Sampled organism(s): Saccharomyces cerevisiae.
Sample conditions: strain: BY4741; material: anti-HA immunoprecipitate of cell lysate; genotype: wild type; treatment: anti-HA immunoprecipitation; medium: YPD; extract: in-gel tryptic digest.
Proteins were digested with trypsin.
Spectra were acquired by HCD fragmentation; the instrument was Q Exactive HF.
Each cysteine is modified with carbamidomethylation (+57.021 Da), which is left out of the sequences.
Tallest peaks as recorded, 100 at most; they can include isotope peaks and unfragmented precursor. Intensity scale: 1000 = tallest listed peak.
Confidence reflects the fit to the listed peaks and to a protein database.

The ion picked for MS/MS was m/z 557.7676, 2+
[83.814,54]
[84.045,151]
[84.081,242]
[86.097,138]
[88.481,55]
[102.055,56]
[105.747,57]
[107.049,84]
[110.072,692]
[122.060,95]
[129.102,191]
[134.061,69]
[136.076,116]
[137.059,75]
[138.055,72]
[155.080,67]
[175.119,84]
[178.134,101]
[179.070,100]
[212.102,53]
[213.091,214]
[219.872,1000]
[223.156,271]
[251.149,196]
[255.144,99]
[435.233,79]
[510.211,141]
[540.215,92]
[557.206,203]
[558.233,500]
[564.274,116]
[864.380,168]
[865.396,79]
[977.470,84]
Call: HLANDEYPR - almost certain, 99%
Calculated monoisotopic mass: 1113.5203 Da | Intensity explained: 39% | Bond coverage: 5 of 8 | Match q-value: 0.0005 | Taxon: Saccharomyces cerevisiae
Fragment assignments: H immonium = 110.072, a2 = 223.156, b2 = 251.149, y7 = 864.380, E-18 immonium = 84.045, L/I immonium = 86.097, y4 = 564.274, Y immonium = 136.076, y2-17 = 255.144, y1 = 175.119, y8 = 977.470, y3 = 435.233, E immonium = 102.055